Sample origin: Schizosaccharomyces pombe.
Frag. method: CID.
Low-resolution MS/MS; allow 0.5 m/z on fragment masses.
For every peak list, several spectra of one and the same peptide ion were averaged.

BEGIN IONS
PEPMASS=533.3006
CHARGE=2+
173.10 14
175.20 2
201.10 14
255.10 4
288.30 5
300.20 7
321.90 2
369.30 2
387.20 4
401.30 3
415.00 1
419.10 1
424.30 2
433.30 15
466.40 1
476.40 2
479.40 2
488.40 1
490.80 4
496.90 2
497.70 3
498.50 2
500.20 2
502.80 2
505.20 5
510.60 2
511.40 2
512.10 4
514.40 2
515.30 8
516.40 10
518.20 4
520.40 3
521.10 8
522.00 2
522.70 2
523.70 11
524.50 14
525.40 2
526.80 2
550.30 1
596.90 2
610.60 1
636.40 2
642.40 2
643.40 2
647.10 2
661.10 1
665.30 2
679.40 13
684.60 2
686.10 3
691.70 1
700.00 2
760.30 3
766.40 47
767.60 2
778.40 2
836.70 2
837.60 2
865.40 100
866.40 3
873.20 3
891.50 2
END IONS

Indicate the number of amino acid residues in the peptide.
It contains 9 residues.

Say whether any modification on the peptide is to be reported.
No, nothing to report.

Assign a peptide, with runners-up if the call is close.
#1 SIVSYDLLR: very strong, 99%

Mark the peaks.
173.10 (a2), 175.20 (y1), 201.10 (b2), 288.30 (y2), 300.20 (b3), 387.20 (b4), 401.30 (y3), 433.30 (y7++), 516.40 (y4), 524.50 (precursor-H2O++), 679.40 (y5), 760.30 (b7-H2O), 766.40 (y6), 767.60 (y6 M+1), 778.40 (b7), 865.40 (y7), 866.40 (y7 M+1), 891.50 (b8)

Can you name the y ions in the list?
y1, y2, y3, y4, y5, y6 and y7.

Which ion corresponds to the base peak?
At m/z 865.40: y7, corresponding to the last 7 residues (VSYDLLR), charge 1+.